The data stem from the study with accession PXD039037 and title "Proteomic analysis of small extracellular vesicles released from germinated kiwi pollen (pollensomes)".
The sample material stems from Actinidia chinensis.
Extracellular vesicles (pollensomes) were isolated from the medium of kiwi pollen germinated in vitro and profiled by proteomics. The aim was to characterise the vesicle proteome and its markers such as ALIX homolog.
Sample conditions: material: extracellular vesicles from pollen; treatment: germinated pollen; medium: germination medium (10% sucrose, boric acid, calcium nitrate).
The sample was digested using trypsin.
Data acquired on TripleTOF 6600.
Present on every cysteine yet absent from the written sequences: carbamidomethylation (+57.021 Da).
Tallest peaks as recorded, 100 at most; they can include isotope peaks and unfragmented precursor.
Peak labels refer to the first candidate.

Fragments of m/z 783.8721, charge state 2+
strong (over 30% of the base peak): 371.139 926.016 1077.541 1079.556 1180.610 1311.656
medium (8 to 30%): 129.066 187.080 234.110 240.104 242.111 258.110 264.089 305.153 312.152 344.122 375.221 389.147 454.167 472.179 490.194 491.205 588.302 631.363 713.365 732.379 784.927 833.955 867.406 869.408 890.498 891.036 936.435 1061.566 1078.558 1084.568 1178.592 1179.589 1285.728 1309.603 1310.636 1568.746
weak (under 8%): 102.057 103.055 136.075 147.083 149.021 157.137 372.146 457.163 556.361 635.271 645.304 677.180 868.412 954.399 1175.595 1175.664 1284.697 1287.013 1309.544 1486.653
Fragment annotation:
y3 +DKL	375.221
y7	867.406
y9 +PL	1077.541
y10 +T	1178.592
b2 +EQ	258.110
b3 +M	389.147
b4 +T	490.194
b3-18	371.139
b4-18	472.179
b3-18 isotope	372.146
y7 isotope	868.412
First choice: EQMTPLSEFEDKL
Estimated confidence: good, 90%
PTMs: none; Precursor error: +0.8 ppm; Bond coverage: 5 of 12; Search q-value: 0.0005; Measured neutral mass: 1565.730 Da; Residues whose order the peaks leave open: E1-Q2, P5-L6, S7-E10, D11-L13